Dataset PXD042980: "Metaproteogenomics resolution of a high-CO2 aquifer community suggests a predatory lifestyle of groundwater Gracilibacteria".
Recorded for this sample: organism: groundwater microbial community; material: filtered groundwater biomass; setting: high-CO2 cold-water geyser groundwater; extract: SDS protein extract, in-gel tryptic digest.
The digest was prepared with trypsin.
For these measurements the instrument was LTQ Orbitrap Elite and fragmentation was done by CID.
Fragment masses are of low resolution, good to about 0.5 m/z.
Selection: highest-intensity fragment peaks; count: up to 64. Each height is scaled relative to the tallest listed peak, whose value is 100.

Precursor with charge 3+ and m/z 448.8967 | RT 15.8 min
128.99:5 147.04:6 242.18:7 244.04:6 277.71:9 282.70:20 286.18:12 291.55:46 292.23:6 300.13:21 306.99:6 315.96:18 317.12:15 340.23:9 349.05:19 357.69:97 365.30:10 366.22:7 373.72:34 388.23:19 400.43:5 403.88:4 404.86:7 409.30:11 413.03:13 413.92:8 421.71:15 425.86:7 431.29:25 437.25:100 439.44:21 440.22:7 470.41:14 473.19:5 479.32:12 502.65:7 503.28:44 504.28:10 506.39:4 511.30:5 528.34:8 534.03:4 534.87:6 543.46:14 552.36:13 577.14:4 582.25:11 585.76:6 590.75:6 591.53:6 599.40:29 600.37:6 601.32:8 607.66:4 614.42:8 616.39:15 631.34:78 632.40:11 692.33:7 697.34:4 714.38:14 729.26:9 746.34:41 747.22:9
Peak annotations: y1 = 147.04; y4 = 388.23; y5 = 503.28; y6 = 631.34; y7 = 746.34; y7(2+) = 373.72; y8(2+) = 409.30; y11(2+) = 552.36; y12(2+) = 616.39; b5 = 528.34; b6 = 599.40; b7 = 714.38; b7(2+) = 357.69; b8(2+) = 421.71; b9(2+) = 479.32; b5-NH3 = 511.30; b7-NH3 = 697.34; b9-H2O(2+) = 470.41; b6(2+) or y3-NH3 = 300.13; b11(2+) or y11-H2O(2+) = 543.46; y5 iso1 = 504.28; b6 iso1 = 600.37; y6 iso1 = 632.40; y7 iso1 = 747.22
Matches:
1. IKGDNADQDAGIK [moderate, 70%]
2. LKGDNADQDAGIK [very low, 30%]
Mass alone cannot separate the I and L versions.
Measured neutral mass: 1343.668 Da